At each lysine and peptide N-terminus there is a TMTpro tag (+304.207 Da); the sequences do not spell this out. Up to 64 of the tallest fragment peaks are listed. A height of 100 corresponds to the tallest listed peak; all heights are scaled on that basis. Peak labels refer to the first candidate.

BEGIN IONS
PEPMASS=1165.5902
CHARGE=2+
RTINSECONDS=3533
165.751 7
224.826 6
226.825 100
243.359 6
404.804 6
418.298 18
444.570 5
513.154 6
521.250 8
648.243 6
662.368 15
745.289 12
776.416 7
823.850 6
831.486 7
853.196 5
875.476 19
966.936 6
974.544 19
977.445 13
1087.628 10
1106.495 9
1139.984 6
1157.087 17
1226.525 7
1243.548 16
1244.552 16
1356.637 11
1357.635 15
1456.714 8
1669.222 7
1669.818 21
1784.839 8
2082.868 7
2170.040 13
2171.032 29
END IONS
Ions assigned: 875.476 (b5), 974.544 (b6), 418.298 (b1), 1157.087 (prec-NH3 2+), 1244.552 (y10 isotope), 1243.548 (y10), 662.368 (b3), 1357.635 (y11 isotope), 977.445 (y8), 1356.637 (y11), 1087.628 (b7), 1106.495 (y9), 521.250 (y4), 776.416 (b4), 1226.525 (y10-NH3)
Top hit: IEDNVVIHENNVENMTR
Conf.: very strong
Could also be: none
Modified residues: only the fixed ones | Theoretical neutral mass: 2329.1657 Da | Error: +0.1 ppm | Explained intensity: 42% | Backbone bonds with an ion: 9 of 16 | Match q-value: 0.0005 | Neutral mass: 2329.166 Da

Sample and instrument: Digestion enzyme: trypsin. The mass spectrometer was Orbitrap Fusion Lumos.